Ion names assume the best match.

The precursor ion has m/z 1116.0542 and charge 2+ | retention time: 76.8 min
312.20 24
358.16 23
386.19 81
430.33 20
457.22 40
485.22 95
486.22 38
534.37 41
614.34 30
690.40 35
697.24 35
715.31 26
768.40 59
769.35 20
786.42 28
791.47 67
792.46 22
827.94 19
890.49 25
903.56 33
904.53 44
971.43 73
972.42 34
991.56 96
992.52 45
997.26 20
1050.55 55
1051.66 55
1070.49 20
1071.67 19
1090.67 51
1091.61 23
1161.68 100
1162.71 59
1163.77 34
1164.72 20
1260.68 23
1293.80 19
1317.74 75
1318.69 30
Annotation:
y_4 534.37
y_6 690.40
y_7 791.47
y_8 890.49
y_9 991.56
y_10 1090.67
y_11 1161.68
y_12 1260.68
y_13 1317.74
b_3 386.19
b_4 485.22
b_5 614.34
b_6 715.31
b_7 786.42
b_9 971.43
b_10 1070.49
b_6-H2O 697.24
b_7-H2O 768.40
a_3 358.16
a_4 457.22
b_4 iso1 486.22
b_7-H2O iso1 769.35
y_7 iso1 792.46
b_9 iso1 972.42
y_9 iso1 992.52
y_10 iso1 1091.61
y_11 iso1 1162.71
y_13 iso1 1318.69
ID: C[Pyro-carbamidomethyl]ELVETAQGVAVTVTGVC[Carbamidomethyl]QVK
Probability correct: 70%

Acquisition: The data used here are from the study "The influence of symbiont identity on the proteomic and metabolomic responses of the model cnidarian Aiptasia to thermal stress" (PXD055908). Species: Exaiptasia diaphana. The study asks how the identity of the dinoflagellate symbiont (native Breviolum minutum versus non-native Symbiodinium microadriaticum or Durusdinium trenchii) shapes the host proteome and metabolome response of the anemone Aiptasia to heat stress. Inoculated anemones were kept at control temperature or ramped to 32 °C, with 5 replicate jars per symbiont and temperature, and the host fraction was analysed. Experimental condition: material: host tissue fraction (symbionts removed). Cleaved with trypsin. Recorded with HCD fragmentation (instrument: Orbitrap Fusion Lumos). Fragment masses are of low resolution, good to about 0.5 m/z.